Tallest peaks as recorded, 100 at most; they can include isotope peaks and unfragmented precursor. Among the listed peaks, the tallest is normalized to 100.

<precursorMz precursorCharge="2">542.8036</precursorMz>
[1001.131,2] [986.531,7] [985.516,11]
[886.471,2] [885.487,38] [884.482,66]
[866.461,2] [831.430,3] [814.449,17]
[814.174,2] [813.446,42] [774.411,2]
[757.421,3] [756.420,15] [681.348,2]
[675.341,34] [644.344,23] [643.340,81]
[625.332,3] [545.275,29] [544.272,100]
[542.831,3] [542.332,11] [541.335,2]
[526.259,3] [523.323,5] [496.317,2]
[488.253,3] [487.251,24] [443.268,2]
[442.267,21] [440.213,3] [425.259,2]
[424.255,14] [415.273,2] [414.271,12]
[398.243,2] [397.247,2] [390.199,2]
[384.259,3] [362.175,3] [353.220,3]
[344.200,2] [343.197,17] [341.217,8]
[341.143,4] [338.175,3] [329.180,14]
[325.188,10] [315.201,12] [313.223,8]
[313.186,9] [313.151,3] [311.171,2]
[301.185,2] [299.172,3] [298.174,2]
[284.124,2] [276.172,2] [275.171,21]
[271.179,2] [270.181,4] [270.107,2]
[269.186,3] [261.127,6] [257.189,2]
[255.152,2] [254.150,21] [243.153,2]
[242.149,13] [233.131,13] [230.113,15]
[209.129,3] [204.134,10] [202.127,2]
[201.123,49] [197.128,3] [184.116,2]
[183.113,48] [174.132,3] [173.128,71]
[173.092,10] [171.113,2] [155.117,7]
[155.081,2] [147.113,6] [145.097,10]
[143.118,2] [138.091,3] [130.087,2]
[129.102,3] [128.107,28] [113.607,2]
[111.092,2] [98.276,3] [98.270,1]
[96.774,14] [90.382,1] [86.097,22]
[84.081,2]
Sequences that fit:
* VTAGLVGPDAGK, confident, 99%
Calculated mass: 1083.5924 Da
Precursor mass error: +0.2 ppm
Matched intensity: 67%
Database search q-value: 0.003
Termini: one end was not made by the enzyme
Stretches of unproven order: V1-T2, V6-G7
Explained peaks: y7+ (643.340), a2+ (173.128), y10+ (884.482), b2+ (201.123), b2-H2O+ (183.113), y9+ (813.446), y10+ iso1 (885.487), y5+ (487.251), y7+ iso1 (644.344), imm(L/I) (86.097), b3-H2O+ (254.150), y3+ (275.171), b5+ (442.267), int. TAGL (343.197), y9+ iso1 (814.449), y8+ (756.420), int. TAG (230.113), b5-H2O+ (424.255), b4+ (329.180), int. AGL (242.149), a5+ (414.271), y2+ (204.134), int. TA-CO (145.097), int. TA (173.092), int. AGLV (341.217), y1+ (147.113), b6-H2O+ (523.323), int. GLV (270.181), int. GPDA (341.143), y5+ iso1 (488.253), y7-H2O+ (625.332), y6-H2O+ (526.259), y1-H2O+ (129.102), a2+ iso1 (174.132), y8+ iso1 (757.421), y3+ iso1 (276.172), b5+ iso1 (443.268), a5+ iso1 (415.273), b2-H2O+ iso1 (184.116), int. GPD (270.107), int. AGL iso1 (243.153), int. GL-CO (143.118), b3-H2O+ iso1 (255.152), int. PDA (284.124), b5-H2O+ iso1 (425.259), int. GP (155.081), y4+ (390.199), int. TAGL iso1 (344.200), a4+ (301.185), y1-NH3+ (130.087), b4-H2O+ (311.171), imm(K-NH3) (84.081), b2+ iso1 (202.127), int. GL (171.113)

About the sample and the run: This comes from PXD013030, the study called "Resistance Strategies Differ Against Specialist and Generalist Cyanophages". Recorded for this sample: organism: Synechococcus; treatment: cyanophage infection. The digest was prepared with trypsin. MS instrument: Q Exactive | fragmentation: HCD.